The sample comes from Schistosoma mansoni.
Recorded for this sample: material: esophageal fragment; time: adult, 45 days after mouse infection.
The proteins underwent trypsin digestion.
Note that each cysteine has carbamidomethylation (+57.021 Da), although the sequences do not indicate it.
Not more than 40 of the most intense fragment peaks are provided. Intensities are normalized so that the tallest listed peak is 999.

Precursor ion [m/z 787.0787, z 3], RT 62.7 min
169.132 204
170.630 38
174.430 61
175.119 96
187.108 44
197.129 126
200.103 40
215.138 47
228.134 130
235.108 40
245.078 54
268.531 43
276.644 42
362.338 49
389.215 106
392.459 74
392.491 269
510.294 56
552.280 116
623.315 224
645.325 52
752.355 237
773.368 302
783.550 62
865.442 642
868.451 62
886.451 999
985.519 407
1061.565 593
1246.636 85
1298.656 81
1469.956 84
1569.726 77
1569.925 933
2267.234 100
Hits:
#1 KGTLEDQ(deam)IVQANPVLEAYGNAK 0.80
#2 anything else 0.20
Annotated peaks:
197.129: internal PV
200.103: internal QA
215.138: internal TL
228.134: internal VQ
235.108: internal AY
245.078: internal ED
276.644: y5++
389.215: y4+
510.294: internal PVLEA
552.280: y5+
623.315: y6+
752.355: y7+
773.368: b7+
865.442: y8+
886.451: b8+
985.519: b9+
1061.565: y10+
1246.636: y12+
1298.656: b12+